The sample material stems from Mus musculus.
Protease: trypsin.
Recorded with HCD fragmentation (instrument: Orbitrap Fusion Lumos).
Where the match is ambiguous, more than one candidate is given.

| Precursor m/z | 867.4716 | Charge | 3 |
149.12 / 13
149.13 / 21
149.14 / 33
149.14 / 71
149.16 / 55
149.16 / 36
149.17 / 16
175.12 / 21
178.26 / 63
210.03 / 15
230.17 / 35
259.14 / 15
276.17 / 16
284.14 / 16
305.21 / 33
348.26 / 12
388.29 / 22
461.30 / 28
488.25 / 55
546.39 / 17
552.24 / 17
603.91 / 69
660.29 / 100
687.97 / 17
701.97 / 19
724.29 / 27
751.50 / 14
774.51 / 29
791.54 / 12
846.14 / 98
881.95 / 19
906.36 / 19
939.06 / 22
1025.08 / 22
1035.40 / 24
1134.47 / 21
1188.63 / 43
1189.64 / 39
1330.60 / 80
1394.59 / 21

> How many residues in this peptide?
17 amino acid residues.

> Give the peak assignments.
175.12 = y1, 276.17 = y2, 552.24 = y4, 724.29 = y6, 1394.59 = y12, 546.39 = b2, 774.51 = b4, 603.91 = b5(2+), 701.97 = b7(2+), 751.50 = b8(2+), 939.06 = b11(2+), 1025.08 = b13(2+), 259.14 = y2-NH3, 488.25 = y4-CH4SO, 660.29 = y6-CH4SO, 906.36 = y8-CH4SO, 1035.40 = y9-CH4SO, 1134.47 = y10-CH4SO, 1330.60 = y12-CH4SO, 846.14 = precursor-CH4SO(3+), 305.21 = cleaved tag

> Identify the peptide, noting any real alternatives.
IK[TMTpro]VEK[TMTpro]PVVEMDGDEM[Oxidation]TR, almost certain

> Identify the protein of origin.
Isocitrate dehydrogenase [NADP], mitochondrial (Idh2, P54071), residues 44 to 60.

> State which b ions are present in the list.
b2, b4, b5, b7, b8, b11 and b13.

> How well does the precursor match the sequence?
+3.2 ppm, based on a calculated m/z of 867.4688.

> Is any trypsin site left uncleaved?
1 altogether: after K2.